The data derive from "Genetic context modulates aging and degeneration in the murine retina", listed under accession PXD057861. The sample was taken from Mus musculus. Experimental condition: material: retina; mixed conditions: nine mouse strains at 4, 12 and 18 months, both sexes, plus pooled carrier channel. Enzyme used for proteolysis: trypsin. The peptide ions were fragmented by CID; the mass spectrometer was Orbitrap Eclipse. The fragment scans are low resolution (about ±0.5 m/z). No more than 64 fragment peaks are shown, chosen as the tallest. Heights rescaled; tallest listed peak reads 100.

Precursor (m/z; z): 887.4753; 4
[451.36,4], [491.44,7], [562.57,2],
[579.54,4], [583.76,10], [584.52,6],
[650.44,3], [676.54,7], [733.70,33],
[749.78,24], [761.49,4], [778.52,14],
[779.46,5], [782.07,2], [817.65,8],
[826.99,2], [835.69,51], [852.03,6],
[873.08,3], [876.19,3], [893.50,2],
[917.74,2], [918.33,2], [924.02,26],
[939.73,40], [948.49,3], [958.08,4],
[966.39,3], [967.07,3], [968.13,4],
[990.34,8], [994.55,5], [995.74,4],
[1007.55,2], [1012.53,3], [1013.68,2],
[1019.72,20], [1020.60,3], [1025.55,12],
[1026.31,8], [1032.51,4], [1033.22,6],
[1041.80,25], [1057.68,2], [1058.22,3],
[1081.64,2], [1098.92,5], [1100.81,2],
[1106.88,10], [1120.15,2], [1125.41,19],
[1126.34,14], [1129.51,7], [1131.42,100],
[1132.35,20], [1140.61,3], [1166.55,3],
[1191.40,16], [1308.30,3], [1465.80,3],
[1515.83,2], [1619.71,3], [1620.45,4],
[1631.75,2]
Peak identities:
451.36: y1 +K(tmtpro)
579.54: y2 +Q
650.44: y3 +A
778.52: y4 +Q
893.50: y5 +D
994.55: y6 +T
749.78: y8 2+ +AK(tmtpro)
835.69: y10 2+ +GD
1041.80: y14 2+
1191.40: y17 2+ +ANN
1019.72: y21 3+
491.44: b2 +(tmtpro)-AD
1166.55: b6
583.76: b6 2+
676.54: b8 2+ +AN
1465.80: b9 +N
733.70: b9 2+
782.07: b10 2+ +P
817.65: b11 2+ +A
939.73: b13 2+ +EN(deam)
968.13: b14 2+ +G
1025.55: b15 2+ +D
924.02: b19 3+
761.49: y4-NH3
779.46: y4 isotope
Candidate: (tmtpro)-ADAGK(tmtpro)DANNPAEN(deam)GDAK(tmtpro)TDQAQK(tmtpro) [98%]
Molecular formula: C124[13C]28H248N34[15N]8O53
Calculated monoisotopic mass: 3545.8704 Da
Precursor error: +0.5 ppm
Organism: Mus musculus
Observed mass: 3545.872 Da
Order not fixed by the main ion series: A1-D2, A3-D6, A7-N8, E12-N13, A16-K17